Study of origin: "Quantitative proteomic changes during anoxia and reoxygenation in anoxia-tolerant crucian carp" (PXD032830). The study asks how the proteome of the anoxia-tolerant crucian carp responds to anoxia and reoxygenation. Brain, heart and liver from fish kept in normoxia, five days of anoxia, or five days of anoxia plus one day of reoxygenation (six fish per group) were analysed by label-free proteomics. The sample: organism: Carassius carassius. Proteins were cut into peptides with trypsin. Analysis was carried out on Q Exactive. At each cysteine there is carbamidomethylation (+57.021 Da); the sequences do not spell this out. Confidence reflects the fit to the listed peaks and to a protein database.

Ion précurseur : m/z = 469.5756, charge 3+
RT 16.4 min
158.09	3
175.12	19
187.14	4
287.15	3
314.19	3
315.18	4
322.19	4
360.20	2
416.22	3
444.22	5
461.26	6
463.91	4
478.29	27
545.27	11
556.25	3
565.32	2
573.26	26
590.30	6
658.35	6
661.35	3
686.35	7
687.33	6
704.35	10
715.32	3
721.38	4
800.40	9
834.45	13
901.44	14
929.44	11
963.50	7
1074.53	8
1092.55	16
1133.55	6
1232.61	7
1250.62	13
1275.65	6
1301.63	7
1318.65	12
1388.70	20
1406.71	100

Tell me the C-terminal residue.
R, arginine.

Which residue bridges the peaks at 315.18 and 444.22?
Spacing 129.04 -> glutamate (E), residue mass 129.04.

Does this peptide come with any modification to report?
No, nothing to report.

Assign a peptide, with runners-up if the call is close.
ASREELNEFRR (0.99)

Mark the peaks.
175.12 y1+
478.29 y3+
721.38 y5+
834.45 y6+
963.50 y7+
1092.55 y8+
315.18 b3+
158.09 b3++
444.22 b4+
573.26 b5+
686.35 b6+
800.40 b7+
929.44 b8+
1232.61 b10+
314.19 y2-NH3+
461.26 y3-NH3+
590.30 y4-NH3+
704.35 y5-NH3+
1074.53 y8-H2O+
1318.65 y10-NH3+
556.25 b5-NH3+
416.22 a4+
545.27 a5+
658.35 a6+
901.44 a8+
463.91 parent-NH3+++
1406.71 parent+

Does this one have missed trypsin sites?
2 altogether: after R3 and R10.

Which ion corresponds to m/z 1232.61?
mz=1232.61; ion=b10+; description=the first 10 residues (ASREELNEFR), charge 1+

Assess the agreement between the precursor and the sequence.
The calculated m/z is 469.5760, so the error is -0.9 ppm.